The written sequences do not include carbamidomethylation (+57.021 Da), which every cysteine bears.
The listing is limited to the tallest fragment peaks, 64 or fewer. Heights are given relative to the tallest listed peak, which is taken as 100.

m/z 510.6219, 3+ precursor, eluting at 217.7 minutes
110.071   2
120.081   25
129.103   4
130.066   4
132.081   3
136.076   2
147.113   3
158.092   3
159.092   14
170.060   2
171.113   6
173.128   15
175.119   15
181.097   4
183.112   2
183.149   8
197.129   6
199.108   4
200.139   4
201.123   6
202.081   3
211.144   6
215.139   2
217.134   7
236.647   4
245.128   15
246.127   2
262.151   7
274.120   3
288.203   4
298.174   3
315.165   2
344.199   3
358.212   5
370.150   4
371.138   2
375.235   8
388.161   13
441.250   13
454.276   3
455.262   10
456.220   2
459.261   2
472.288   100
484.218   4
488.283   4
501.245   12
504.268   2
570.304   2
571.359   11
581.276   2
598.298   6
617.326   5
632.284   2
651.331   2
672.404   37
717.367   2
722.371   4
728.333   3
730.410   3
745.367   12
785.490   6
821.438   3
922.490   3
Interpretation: WSNIPFITVPLSR
Estimated confidence: confident
Monoisotopic mass: 1528.8402 Da
Precursor error: +2.4 ppm
Cleavages seen: 11 of 12
Stretches of unproven order: W1-S2
Matched peaks:
175.119 → y1 +R
262.151 → y2 +S
375.235 → y3 +L
472.288 → y4 +P
236.647 → y4++
571.359 → y5 +V
672.404 → y6 +T
785.490 → y7 +I
274.120 → b2 +WS
388.161 → b3 +N
501.245 → b4 +I
598.298 → b5 +P
745.367 → b6 +F
158.092 → y1-NH3
245.128 → y2-NH3
358.212 → y3-NH3
454.276 → y4-H2O
455.262 → y4-NH3
370.150 → b3-H2O
371.138 → b3-NH3
484.218 → b4-NH3
581.276 → b5-NH3
728.333 → b6-NH3
570.304 → a5
717.367 → a6
173.128 → internal TV-CO
183.112 → internal TV-H2O
183.149 → internal IP-CO
197.129 → internal VP
201.123 → internal TV
202.081 → internal SN
211.144 → internal IP
215.139 → internal IT
298.174 → internal TVP
315.165 → internal SNI
459.261 → internal PFIT
120.081 → Imm-F
159.092 → Imm-W

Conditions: The origin of the sample is Homo sapiens. Peptides were fragmented with HCD.